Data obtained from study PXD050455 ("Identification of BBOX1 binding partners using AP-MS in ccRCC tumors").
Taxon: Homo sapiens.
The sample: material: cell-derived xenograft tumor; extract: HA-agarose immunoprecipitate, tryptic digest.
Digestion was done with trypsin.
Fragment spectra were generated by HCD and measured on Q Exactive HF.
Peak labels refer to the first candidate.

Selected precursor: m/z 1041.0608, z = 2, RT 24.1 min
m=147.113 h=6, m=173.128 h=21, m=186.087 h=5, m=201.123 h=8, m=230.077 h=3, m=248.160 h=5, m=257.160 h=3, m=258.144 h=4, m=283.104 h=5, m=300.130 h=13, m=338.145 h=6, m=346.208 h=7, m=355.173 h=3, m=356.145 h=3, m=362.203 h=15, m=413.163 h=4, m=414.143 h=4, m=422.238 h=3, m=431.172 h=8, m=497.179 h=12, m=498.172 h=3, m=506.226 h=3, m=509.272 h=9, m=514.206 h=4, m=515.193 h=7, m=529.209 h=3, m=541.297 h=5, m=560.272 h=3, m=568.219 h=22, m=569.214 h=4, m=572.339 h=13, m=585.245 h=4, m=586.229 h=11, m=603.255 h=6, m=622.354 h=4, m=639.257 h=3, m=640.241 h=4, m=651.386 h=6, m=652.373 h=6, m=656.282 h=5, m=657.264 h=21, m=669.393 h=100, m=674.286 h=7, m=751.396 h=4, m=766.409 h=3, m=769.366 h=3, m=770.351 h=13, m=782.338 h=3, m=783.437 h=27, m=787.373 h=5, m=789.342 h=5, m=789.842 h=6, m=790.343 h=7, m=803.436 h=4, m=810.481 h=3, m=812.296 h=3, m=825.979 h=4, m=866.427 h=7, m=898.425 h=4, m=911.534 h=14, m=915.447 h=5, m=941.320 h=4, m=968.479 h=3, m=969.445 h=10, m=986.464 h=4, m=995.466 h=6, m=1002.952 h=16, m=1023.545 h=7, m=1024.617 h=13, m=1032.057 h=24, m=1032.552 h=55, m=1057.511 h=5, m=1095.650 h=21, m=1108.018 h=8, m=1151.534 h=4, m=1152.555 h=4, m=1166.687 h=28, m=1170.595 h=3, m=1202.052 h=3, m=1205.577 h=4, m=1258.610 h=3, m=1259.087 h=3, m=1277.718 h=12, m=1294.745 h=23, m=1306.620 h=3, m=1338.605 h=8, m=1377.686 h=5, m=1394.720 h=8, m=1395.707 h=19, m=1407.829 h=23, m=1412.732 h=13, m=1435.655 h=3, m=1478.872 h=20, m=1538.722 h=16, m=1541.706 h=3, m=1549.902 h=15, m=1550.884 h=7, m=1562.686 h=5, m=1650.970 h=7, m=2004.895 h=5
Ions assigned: y1 +K at 147.113, y2 +T at 248.160, y3 +N at 362.203, y5 +PI at 572.339, y6 +P at 669.393, y7 +N at 783.437, y8 +K at 911.534, y9 +L at 1024.617, y10 +A at 1095.650, y11 +A at 1166.687, y12 +Q at 1294.745, y13 +L at 1407.829, y14 +A at 1478.872, y15 +A at 1549.902, y16 +T at 1650.970, y16 2+ at 825.979, b2 +QG at 186.087, b3 +N at 300.130, b4 +M at 431.172, b6 +TA at 603.255, b7 +A at 674.286, b8 +L at 787.373, b10 +QA at 986.464, b11 +A at 1057.511, b12 +L at 1170.595, b14 +KN at 1412.732, y6-H2O at 651.386, y6-NH3 at 652.373, y7-NH3 at 766.409, y12-NH3 at 1277.718, b3-NH3 at 283.104, b4-H2O at 413.163, b4-NH3 at 414.143, b5-H2O at 514.206, b5-NH3 at 515.193, b6-H2O at 585.245, b6-NH3 at 586.229, b7-H2O at 656.282, b7-NH3 at 657.264, b8-H2O at 769.366, b8-NH3 at 770.351, b10-NH3 at 969.445, b14-H2O at 1394.720, b14-NH3 at 1395.707, precursor-H2O 2+ at 1032.057, precursor-NH3 2+ at 1032.552, NPPI internal at 422.238
Top candidate: QGNMTAALQAALKNPPINTK, 99%
Mods: none | Chemical formula: C89H153N27O28S | Calculated monoisotopic mass: 2080.1099 Da | Precursor mass error: -1.4 ppm | Intensity explained: 67% | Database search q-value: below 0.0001 | Stretches of unproven order: Q1-G2, P16-I17